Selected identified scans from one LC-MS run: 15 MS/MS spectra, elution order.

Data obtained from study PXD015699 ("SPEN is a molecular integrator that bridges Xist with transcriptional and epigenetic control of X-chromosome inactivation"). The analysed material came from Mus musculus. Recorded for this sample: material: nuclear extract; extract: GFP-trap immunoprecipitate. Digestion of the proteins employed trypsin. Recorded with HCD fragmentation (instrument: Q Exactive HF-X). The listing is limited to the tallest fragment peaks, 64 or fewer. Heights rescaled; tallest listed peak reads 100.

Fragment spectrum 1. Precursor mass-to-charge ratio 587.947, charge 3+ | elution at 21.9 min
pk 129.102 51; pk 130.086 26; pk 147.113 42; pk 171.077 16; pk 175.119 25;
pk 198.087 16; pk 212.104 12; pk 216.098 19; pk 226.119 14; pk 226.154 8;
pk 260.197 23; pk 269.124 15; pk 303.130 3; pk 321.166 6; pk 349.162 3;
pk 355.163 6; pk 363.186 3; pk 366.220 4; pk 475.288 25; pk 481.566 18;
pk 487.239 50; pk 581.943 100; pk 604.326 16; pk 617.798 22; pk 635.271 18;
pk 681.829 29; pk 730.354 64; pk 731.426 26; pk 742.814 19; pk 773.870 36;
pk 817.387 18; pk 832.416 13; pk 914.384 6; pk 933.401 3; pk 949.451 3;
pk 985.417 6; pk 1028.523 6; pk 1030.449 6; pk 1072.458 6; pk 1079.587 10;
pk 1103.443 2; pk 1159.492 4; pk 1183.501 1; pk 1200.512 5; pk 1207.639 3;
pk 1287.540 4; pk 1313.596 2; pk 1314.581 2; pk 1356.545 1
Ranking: {"QSSPQERETEDSQLK": "99%"}
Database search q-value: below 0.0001 | Protein: Chromatin remodeling regulator CECR2 (Cecr2, E9Q2Z1)
Peak annotations: 147.11 -> y1+, 260.20 -> y2+, 475.29 -> y4+, 949.45 -> y8+, 617.80 -> y10++, 681.83 -> y11++, 730.35 -> y12++, 487.24 -> y12+++, 773.87 -> y13++, 817.39 -> y14++, 216.10 -> b2+, 303.13 -> b3+, 1287.54 -> b11+, 129.10 -> y1-H2O+, 130.09 -> y1-NH3+, 198.09 -> b2-H2O+, 635.27 -> b11-H2O++, 742.81 -> b13-H2O++, 581.94 -> parent-H2O+++, 226.12 -> int(PQ), 355.16 -> int(PQE)

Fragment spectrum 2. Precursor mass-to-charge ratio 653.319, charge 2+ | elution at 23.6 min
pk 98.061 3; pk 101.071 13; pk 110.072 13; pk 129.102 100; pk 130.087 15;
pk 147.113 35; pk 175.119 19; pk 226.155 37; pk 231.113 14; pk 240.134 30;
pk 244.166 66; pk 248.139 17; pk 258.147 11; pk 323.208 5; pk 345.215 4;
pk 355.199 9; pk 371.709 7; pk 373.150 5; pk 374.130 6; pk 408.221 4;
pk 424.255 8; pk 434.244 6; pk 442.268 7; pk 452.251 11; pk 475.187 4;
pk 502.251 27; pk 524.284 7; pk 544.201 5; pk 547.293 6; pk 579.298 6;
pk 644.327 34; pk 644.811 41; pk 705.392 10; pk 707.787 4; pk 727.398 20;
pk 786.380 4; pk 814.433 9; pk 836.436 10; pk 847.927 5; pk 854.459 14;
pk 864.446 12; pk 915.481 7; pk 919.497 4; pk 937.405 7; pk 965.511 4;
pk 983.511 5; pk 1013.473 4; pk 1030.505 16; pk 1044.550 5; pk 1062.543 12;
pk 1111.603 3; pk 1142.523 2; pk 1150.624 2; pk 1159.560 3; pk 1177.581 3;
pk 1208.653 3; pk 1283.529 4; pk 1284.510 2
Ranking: {"QFDTSPKPEEK": "99%"}
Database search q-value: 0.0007 | Protein: BCLAF1 and THRAP3 family member 3 (Bclaf3, A2AG58)
Peak annotations: 147.11 -> y1+, 502.25 -> y4+, 727.40 -> y6+, 814.43 -> y7+, 915.48 -> y8+, 1030.51 -> y9+, 1177.58 -> y10+, 129.10 -> y1-H2O+, 130.09 -> y1-NH3+, 258.15 -> y2-H2O+, 355.20 -> y6-H2O++, 1159.56 -> y10-H2O+, 373.15 -> b3-H2O+, 374.13 -> b3-NH3+, 475.19 -> b4-NH3+, 786.38 -> b7-H2O+, 101.07 -> a1+, 248.14 -> a2+, 644.81 -> parent-NH3++, 323.21 -> int(PKP), 452.25 -> int(PKPE)

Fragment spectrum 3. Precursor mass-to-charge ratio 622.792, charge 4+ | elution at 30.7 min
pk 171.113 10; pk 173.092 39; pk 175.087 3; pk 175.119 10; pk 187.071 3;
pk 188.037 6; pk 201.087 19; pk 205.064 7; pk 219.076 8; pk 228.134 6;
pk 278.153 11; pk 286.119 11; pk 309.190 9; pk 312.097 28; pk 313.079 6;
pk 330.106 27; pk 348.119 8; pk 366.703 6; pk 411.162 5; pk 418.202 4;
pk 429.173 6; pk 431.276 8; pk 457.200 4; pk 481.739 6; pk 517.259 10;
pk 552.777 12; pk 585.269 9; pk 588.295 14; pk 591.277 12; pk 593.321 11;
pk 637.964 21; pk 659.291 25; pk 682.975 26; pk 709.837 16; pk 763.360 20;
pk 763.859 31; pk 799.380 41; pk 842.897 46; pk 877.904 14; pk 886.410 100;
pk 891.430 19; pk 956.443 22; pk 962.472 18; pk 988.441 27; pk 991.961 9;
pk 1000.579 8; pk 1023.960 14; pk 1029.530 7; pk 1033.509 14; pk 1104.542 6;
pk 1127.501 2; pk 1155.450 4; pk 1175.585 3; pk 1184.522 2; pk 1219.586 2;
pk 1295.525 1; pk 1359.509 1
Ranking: {"AEQQQREEAGGEAAAAAAERGEMK": "99%"}
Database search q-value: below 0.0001 | Protein: AT-rich interactive domain-containing protein 1A (Arid1a, A2BH40)
Peak annotations: 278.15 -> y2+, 891.43 -> y8+, 962.47 -> y9+, 481.74 -> y9++, 1033.51 -> y10+, 517.26 -> y10++, 1104.54 -> y11+, 552.78 -> y11++, 1175.59 -> y12+, 588.30 -> y12++, 709.84 -> y15++, 763.36 -> y22+++, 201.09 -> b2+, 457.20 -> b4+, 585.27 -> b5+, 1127.50 -> b10+, 1184.52 -> b11+, 173.09 -> a2+

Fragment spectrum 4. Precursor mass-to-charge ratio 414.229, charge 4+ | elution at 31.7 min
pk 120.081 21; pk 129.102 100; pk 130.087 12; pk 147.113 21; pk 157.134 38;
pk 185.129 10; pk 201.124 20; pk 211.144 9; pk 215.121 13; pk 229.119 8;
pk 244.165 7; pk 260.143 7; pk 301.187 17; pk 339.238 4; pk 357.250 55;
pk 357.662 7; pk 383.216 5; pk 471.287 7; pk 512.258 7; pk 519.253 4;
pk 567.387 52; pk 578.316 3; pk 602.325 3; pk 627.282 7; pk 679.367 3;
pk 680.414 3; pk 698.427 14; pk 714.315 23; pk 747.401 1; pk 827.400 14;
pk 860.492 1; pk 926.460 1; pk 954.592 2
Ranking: {"KAEEAHKIFEGLGPK": "90%"}
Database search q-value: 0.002 | Protein: Nuclear receptor corepressor 1 (Ncor1, Q60974)
Peak annotations: 147.11 -> y1+, 244.17 -> y2+, 301.19 -> y3+, 471.29 -> y5+, 747.40 -> y7+, 860.49 -> y8+, 129.10 -> y1-H2O+, 130.09 -> y1-NH3+, 120.08 -> F immonium
Likely also present: KMPLPLK/2 at m/z 413.76, with 260.14 -> b2+, 357.25 -> y3+, 567.39 -> y5+, 680.41 -> b6+, 698.43 -> y6+

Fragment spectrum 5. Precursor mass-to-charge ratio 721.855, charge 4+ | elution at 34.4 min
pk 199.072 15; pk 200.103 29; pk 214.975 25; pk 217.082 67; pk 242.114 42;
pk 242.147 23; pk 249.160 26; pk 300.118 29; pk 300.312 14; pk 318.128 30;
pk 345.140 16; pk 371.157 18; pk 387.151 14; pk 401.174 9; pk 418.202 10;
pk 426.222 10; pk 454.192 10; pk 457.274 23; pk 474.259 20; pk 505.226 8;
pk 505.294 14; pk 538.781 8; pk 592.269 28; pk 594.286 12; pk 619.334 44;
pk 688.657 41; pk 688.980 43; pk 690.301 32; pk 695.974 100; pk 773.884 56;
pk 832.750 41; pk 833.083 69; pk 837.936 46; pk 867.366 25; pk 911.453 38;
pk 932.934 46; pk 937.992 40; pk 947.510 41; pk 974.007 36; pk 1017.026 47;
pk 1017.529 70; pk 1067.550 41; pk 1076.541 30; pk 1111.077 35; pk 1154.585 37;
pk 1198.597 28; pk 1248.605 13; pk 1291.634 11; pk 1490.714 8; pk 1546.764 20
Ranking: {"ATSETSSSTSASLKGPTSQESQLNAMKR": "90%"}
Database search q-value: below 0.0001 | Protein: Integrator complex subunit 12 (Ints12, Q9D168)
Peak annotations: 505.29 -> y4+, 619.33 -> y5+, 947.51 -> y8+, 474.26 -> y8++, 1076.54 -> y9+, 538.78 -> y9++, 1291.63 -> y11+, 1546.76 -> y14+, 773.88 -> y14++, 837.94 -> y15++, 937.99 -> y17++, 1017.03 -> y19++, 1067.55 -> y20++, 1111.08 -> y21++, 1154.59 -> y22++, 832.75 -> y24+++, 242.11 -> b3-H2O+, 371.16 -> b4-H2O+, 199.07 -> int(SE-H2O), 217.08 -> int(SE), 300.12 -> int(TSE-H2O), 318.13 -> int(TSE), 345.14 -> int(SQE), 833.08 -> y24+++ iso1, 1017.53 -> y19++ iso1

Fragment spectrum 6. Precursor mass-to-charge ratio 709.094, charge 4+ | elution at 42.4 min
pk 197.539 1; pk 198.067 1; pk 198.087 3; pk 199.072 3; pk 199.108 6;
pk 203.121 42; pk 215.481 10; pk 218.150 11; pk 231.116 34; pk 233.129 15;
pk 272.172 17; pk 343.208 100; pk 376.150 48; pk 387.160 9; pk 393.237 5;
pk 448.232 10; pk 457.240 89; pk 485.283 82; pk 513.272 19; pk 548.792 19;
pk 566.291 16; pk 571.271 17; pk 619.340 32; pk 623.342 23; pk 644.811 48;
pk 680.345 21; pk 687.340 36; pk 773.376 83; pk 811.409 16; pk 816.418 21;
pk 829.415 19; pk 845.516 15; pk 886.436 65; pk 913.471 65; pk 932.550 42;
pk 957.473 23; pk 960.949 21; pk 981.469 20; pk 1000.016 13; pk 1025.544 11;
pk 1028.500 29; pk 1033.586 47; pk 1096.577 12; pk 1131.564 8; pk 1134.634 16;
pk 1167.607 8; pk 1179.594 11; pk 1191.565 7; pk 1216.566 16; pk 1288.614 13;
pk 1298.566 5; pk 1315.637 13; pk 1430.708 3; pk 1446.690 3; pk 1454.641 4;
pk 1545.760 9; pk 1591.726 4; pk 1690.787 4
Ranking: {"VMVHRPQGPELDADPYDPTEKDPAR": "90%"}
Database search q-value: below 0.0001 | Protein: Nucleolar complex protein 4 homolog (Noc4l, Q8BHY2)
Peak annotations: 343.21 -> y3+, 816.42 -> y7+, 913.47 -> y8+, 457.24 -> y8++, 1028.50 -> y9+, 1191.57 -> y10+, 1288.61 -> y11+, 644.81 -> y11++, 231.12 -> b2+, 623.34 -> b5+, 1131.56 -> b10+, 566.29 -> b10++, 680.35 -> b12++, 1430.71 -> b13+, 1545.76 -> b14+, 773.38 -> b14++, 960.95 -> b17++, 448.23 -> y8-H2O++, 203.12 -> a2+, 199.11 -> int(PT), 376.15 -> int(DPY), 393.24 -> int(VHR), 571.27 -> int(PTEKD)
Likely also present: TALPGRSEAAAAAAGAASDPAAAR/3 at m/z 708.70, with 485.28 -> y5+, 687.34 -> y7+, 829.42 -> y9+, 886.44 -> y10+, 957.47 -> y11+, 1096.58 -> b12+, 1167.61 -> b13+

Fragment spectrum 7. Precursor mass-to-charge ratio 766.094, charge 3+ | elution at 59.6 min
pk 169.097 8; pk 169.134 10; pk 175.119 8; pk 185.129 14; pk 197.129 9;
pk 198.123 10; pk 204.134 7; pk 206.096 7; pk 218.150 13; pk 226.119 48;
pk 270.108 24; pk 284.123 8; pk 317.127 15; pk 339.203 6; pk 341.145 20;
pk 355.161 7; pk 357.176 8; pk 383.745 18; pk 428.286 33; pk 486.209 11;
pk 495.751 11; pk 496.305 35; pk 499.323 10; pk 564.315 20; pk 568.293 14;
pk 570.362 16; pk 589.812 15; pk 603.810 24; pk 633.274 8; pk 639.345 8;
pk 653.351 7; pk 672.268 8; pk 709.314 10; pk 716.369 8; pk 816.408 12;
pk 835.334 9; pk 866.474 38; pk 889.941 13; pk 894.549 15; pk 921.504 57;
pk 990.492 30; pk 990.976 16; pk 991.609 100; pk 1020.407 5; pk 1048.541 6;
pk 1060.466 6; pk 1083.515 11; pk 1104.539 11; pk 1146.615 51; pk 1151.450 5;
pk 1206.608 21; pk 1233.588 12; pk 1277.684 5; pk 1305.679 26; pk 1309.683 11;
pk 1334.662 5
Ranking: {"APADLGKGGVPGDAVPGAPVAAPLAK": "99%"}
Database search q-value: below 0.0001 | Protein: Serine/threonine-protein kinase PLK1 (Plk1, Q07832)
Peak annotations: 218.15 -> y2+, 428.29 -> y4+, 499.32 -> y5+, 570.36 -> y6+, 383.75 -> y8++, 894.55 -> y10+, 496.31 -> y11++, 169.10 -> b2+, 355.16 -> b4+, 866.47 -> b10+, 568.29 -> b13++, 1206.61 -> b14+, 603.81 -> b14++, 1305.68 -> b15+, 1277.68 -> a15+, 169.13 -> int(VP-CO), 185.13 -> int(LA), 197.13 -> int(VP), 226.12 -> int(PGA), 270.11 -> int(PGD), 284.12 -> int(PAD), 339.20 -> int(APVA), 341.15 -> int(PGDA), 357.18 -> int(ADLG)

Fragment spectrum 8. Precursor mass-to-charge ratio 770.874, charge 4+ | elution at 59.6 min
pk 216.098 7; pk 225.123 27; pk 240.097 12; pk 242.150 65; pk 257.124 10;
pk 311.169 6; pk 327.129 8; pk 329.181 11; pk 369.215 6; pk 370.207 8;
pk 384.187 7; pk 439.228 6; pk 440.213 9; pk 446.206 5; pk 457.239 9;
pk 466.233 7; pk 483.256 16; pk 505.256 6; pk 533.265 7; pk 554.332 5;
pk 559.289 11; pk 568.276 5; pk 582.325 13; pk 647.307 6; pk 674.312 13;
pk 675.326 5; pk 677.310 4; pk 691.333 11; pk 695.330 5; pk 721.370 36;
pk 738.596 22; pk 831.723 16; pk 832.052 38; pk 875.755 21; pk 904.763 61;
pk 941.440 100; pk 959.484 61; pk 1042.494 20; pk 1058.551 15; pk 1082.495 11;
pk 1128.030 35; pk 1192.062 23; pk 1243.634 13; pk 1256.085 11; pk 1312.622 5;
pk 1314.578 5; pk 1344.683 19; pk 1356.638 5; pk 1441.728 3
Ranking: {"LQQSLQQGNHSSGSNRLYDLYWQAMR": "90%"}
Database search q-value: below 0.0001 | Protein: Myb-binding protein 1A (Mybbp1a, Q7TPV4)
Peak annotations: 505.26 -> y4+, 691.33 -> y5+, 1082.50 -> y8+, 1042.49 -> y17++, 695.33 -> y17+++, 1128.03 -> y19++, 1192.06 -> y20++, 1256.09 -> y21++, 1312.62 -> y22++, 242.15 -> b2+, 370.21 -> b3+, 457.24 -> b4+, 674.31 -> y5-NH3+, 225.12 -> b2-NH3+, 439.23 -> b4-H2O+, 440.21 -> b4-NH3+, 311.17 -> int(QSL-H2O), 329.18 -> int(QSL)

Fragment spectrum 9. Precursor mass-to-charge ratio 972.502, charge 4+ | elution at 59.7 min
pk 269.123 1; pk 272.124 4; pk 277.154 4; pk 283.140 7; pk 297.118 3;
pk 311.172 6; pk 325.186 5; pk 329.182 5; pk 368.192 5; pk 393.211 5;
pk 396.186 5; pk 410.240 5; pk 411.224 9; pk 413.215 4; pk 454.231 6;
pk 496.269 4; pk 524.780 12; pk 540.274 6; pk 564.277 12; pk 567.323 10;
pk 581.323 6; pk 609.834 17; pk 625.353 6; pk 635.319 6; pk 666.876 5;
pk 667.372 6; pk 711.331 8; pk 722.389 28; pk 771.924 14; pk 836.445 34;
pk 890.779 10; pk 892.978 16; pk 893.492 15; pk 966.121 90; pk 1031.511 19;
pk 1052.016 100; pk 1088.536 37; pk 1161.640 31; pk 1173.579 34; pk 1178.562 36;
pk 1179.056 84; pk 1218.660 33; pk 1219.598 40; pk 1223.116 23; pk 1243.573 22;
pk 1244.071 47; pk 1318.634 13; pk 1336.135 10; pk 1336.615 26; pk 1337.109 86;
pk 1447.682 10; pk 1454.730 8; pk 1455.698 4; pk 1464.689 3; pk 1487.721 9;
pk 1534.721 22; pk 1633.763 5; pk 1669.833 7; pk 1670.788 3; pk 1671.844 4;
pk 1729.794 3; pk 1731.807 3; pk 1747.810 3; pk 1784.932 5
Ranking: {"AEAAHRILEGLGPQVELPLYNQPSDTRQYHENIK": "90%"}
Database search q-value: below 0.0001 | Protein: Nuclear receptor corepressor 2 (Ncor2, Q9WU42)
Peak annotations: 1487.72 -> y12+, 1052.02 -> y17++, 272.12 -> b3+, 496.27 -> b9++, 524.78 -> b10++, 1161.64 -> b11+, 581.32 -> b11++, 1218.66 -> b12+, 609.83 -> b12++, 722.39 -> b14++, 771.92 -> b15++, 836.45 -> b16++, 892.98 -> b17++, 283.14 -> int(GPQ), 325.19 -> int(PQV), 454.23 -> int(PQVE)

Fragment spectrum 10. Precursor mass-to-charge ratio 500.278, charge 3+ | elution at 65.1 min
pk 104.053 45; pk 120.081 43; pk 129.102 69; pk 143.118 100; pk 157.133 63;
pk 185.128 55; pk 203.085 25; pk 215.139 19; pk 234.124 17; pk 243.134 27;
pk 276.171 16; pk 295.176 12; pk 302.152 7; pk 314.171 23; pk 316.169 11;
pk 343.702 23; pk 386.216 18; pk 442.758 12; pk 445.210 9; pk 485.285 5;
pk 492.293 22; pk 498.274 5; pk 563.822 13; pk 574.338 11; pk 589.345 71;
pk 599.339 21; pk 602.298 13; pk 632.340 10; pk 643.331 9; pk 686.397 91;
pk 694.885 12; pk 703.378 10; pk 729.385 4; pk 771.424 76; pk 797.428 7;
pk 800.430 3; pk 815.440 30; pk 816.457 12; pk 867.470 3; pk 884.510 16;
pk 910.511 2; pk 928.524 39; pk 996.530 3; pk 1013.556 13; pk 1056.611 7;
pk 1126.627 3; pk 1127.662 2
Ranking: {"GLMALELPQRWGK": "90%"}
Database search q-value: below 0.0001
Peak annotations: 771.42 -> y6+, 386.22 -> y6++, 884.51 -> y7+, 442.76 -> y7++, 1013.56 -> y8+, 1126.63 -> y9+, 563.82 -> y9++, 599.34 -> y10++, 302.15 -> b3+, 129.10 -> y1-H2O+, 996.53 -> y8-NH3+, 498.27 -> y8-H2O++, 143.12 -> a2+, 314.17 -> int(ALE), 316.17 -> int(LMA), 445.21 -> int(MALE), 104.05 -> M immonium

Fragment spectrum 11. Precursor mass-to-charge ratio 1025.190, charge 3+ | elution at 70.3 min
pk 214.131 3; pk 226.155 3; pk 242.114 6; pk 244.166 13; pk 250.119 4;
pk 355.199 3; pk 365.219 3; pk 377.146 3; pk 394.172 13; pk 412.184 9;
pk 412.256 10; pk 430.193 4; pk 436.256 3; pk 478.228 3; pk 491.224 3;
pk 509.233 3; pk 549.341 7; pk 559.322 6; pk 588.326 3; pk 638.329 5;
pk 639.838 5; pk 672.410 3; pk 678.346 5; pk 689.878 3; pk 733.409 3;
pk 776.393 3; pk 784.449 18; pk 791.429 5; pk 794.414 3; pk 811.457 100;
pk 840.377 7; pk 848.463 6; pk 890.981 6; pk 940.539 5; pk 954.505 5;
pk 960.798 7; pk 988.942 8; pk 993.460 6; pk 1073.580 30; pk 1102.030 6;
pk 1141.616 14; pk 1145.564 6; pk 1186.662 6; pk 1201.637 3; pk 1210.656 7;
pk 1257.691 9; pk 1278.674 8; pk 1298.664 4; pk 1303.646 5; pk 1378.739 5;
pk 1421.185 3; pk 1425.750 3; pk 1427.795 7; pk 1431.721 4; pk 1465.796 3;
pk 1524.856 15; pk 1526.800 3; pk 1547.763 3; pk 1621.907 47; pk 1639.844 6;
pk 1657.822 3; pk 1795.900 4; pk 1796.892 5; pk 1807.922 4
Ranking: {"GRPPTEPLPDGWIMTFHNSGVPVYLHR": "90%"}
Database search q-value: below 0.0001 | Protein: Microprocessor complex subunit DGCR8 (Dgcr8, Q9EQM6)
Peak annotations: 588.33 -> y4+, 784.45 -> y6+, 940.54 -> y8+, 1141.62 -> y10+, 1278.67 -> y11+, 639.84 -> y11++, 1425.75 -> y12+, 1526.80 -> y13+, 1657.82 -> y14+, 214.13 -> b2+, 638.33 -> b6+, 848.46 -> b8+, 1303.65 -> b12+, 1547.76 -> b14+, 1795.90 -> b16+, 1145.56 -> b21++, 1639.84 -> y14-H2O+, 1796.89 -> b16+ iso1

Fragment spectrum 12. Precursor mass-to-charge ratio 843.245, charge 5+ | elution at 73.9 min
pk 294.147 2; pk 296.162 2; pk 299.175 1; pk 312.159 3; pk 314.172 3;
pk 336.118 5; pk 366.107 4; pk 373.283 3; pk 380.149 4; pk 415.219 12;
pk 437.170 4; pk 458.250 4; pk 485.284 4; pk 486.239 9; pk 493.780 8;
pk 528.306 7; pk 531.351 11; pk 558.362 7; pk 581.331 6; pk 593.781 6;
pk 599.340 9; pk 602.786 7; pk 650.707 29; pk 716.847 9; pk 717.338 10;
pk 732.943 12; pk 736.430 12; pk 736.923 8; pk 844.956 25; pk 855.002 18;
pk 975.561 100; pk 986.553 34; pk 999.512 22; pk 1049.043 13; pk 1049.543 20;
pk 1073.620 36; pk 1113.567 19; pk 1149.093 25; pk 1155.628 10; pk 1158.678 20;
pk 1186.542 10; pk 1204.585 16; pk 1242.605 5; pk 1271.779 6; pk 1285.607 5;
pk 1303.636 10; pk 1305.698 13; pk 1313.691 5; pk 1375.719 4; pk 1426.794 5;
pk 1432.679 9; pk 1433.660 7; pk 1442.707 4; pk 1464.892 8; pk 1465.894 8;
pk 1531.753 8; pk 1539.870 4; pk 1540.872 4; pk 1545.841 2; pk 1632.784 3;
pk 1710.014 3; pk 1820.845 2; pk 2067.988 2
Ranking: {"FVPREEGPYEVEVTYDGVPVPGSPFPLEAVAPTKPSKVK": "90%"}
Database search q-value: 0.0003 | Protein: Filamin-A (Flna, Q8BTM8)
Peak annotations: 558.36 -> y5+, 1464.89 -> y14+, 732.94 -> y14++, 855.00 -> y16++, 599.34 -> y17+++, 975.56 -> y19++, 650.71 -> y19+++, 1073.62 -> y21++, 1204.59 -> b10+, 602.79 -> b10++, 1303.64 -> b11+, 1432.68 -> b12+, 716.85 -> b12++, 1531.75 -> b13+, 1632.78 -> b14+, 1186.54 -> b10-H2O+, 593.78 -> b10-H2O++, 1285.61 -> b11-H2O+, 296.16 -> int(LEA-H2O), 314.17 -> int(LEA), 336.12 -> int(YDG), 380.15 -> int(TYD), 437.17 -> int(TYDG), 486.24 -> int(PGSPF), 581.33 -> int(PLEAVA), 1465.89 -> y14+ iso1
Likely also present: TLAEIAKAELDGTILK/2 at m/z 843.49, with 373.28 -> y3+, 415.22 -> b4+, 528.31 -> b5+, 531.35 -> y5+, 1155.63 -> b11+, 1158.68 -> y11+, 1313.69 -> b13+, 1539.87 -> b15+

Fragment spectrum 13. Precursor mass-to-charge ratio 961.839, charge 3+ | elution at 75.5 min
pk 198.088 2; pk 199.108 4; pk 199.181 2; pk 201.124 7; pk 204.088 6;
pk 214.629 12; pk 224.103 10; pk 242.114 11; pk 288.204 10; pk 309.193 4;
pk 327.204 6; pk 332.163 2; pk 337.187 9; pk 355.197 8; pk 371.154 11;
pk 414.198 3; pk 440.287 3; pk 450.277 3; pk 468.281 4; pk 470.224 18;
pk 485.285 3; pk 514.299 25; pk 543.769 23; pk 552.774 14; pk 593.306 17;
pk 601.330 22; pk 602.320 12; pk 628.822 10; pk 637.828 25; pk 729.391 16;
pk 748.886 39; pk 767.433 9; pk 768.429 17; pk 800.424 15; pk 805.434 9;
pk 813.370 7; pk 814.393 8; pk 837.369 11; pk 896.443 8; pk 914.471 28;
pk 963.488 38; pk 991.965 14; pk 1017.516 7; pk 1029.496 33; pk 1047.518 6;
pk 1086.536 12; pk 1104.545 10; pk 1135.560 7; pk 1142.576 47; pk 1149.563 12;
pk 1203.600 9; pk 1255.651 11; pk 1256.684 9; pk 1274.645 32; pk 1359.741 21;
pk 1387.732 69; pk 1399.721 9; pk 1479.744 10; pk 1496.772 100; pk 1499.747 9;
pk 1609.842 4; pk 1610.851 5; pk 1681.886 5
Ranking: {"SNQGRPYTLSVALPGSILDNAQSPELR": "99%"}
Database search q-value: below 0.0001 | Protein: 28S rRNA (uridine-N(3))-methyltransferase (Spout1, Q3UHX9)
Peak annotations: 288.20 -> y2+, 514.30 -> y4+, 601.33 -> y5+, 729.39 -> y6+, 800.42 -> y7+, 914.47 -> y8+, 1029.50 -> y9+, 1142.58 -> y10+, 1255.65 -> y11+, 1399.72 -> y13+, 1496.77 -> y14+, 748.89 -> y14++, 1609.84 -> y15+, 805.43 -> y15++, 1017.52 -> b9+, 1104.55 -> b10+, 552.77 -> b10++, 1203.60 -> b11+, 602.32 -> b11++, 1274.65 -> b12+, 637.83 -> b12++, 1387.73 -> b13+, 896.44 -> y8-H2O+, 1479.74 -> y14-NH3+, 1086.54 -> b10-H2O+, 543.77 -> b10-H2O++, 593.31 -> b11-H2O++, 628.82 -> b12-H2O++, 1610.85 -> b16-H2O+, 1359.74 -> a13+, 201.12 -> int(LS), 224.10 -> int(PGS-H2O), 242.11 -> int(PGS), 355.20 -> int(LPGS), 414.20 -> int(LDNA), 468.28 -> int(PGSIL)

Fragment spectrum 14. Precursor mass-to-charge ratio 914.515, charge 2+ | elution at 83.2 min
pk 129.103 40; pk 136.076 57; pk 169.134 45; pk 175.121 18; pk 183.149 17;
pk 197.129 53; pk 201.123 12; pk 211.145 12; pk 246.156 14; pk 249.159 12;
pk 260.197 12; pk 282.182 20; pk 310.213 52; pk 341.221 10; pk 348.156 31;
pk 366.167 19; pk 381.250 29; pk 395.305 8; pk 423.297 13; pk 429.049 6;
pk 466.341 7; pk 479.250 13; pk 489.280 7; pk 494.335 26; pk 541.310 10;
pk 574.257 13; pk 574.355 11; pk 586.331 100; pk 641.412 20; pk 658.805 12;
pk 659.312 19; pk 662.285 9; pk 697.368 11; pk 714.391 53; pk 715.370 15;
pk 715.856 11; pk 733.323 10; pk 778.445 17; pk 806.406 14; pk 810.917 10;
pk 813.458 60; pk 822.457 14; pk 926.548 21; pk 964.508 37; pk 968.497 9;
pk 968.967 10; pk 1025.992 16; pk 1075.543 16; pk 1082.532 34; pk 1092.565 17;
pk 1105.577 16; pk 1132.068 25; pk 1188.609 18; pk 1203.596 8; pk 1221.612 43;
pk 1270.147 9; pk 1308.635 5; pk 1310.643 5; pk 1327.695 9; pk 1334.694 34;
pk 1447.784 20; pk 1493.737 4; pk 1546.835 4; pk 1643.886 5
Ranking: {"ALPVLIEQGEGFSQVLK": "99%"}
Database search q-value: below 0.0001 | Protein: Kinetochore-associated protein NSL1 homolog (Nsl1, Q8K305)
Peak annotations: 260.20 -> y2+, 574.36 -> y5+, 778.45 -> y7+, 964.51 -> y9+, 1092.57 -> y10+, 1221.61 -> y11+, 1334.69 -> y12+, 1447.78 -> y13+, 1546.84 -> y14+, 1643.89 -> y15+, 822.46 -> y15++, 282.18 -> b3+, 381.25 -> b4+, 494.34 -> b5+, 129.10 -> y1-H2O+, 1075.54 -> y10-NH3+, 1203.60 -> y11-H2O+, 813.46 -> y15-H2O++, 466.34 -> a5+, 310.21 -> int(LPV), 341.22 -> int(QVL), 423.30 -> int(LPVL)
Likely also present: TTYLVLDEADRMLDMGFEPQIRK/3 at m/z 914.46, with 366.17 -> b3+, 479.25 -> b4+, 641.41 -> y5+, 1105.58 -> y9+

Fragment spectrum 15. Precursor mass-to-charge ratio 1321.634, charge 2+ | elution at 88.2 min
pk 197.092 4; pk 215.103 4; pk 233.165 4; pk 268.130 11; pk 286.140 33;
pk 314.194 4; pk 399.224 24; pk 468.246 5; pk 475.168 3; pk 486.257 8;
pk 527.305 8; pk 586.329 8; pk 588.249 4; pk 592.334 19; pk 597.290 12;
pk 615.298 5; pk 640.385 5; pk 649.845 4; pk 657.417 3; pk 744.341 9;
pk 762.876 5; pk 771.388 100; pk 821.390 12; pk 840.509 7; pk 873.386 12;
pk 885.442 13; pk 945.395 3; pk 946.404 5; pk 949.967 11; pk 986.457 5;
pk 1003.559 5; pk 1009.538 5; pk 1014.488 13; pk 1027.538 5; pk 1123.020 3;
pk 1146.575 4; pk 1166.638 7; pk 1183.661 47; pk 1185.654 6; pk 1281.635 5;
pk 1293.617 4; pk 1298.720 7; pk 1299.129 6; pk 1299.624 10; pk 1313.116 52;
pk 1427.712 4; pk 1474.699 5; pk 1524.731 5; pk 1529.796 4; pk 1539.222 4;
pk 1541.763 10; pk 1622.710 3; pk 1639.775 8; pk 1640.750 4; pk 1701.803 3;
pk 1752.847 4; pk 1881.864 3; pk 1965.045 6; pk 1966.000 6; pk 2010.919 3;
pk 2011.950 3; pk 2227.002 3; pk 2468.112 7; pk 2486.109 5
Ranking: {"[Acetyl]-ATALSEEELDNEDYYSLLNVRR": "99%"}
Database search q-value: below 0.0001 | Protein: DnaJ homolog subfamily C member 11 (Dnajc11, Q5U458)
Peak annotations: 657.42 -> y5+, 1183.66 -> y9+, 1427.71 -> y11+, 1541.76 -> y12+, 771.39 -> y12++, 885.44 -> y14++, 949.97 -> y15++, 1014.49 -> y16++, 215.10 -> b2+, 286.14 -> b3+, 399.22 -> b4+, 486.26 -> b5+, 615.30 -> b6+, 744.34 -> b7+, 873.39 -> b8+, 986.46 -> b9+, 314.19 -> y2-NH3+, 527.31 -> y4-NH3+, 640.39 -> y5-NH3+, 840.51 -> y7-NH3+, 1003.56 -> y8-NH3+, 1166.64 -> y9-NH3+, 1524.73 -> y12-NH3+, 762.88 -> y12-NH3++, 1639.78 -> y13-NH3+, 1752.85 -> y14-NH3+, 2010.92 -> y16-NH3+, 2227.00 -> y18-NH3+, 197.09 -> b2-H2O+, 268.13 -> b3-H2O+, 468.25 -> b5-H2O+, 597.29 -> b6-H2O+, 1313.12 -> parent-NH3++, 475.17 -> int(SEEE)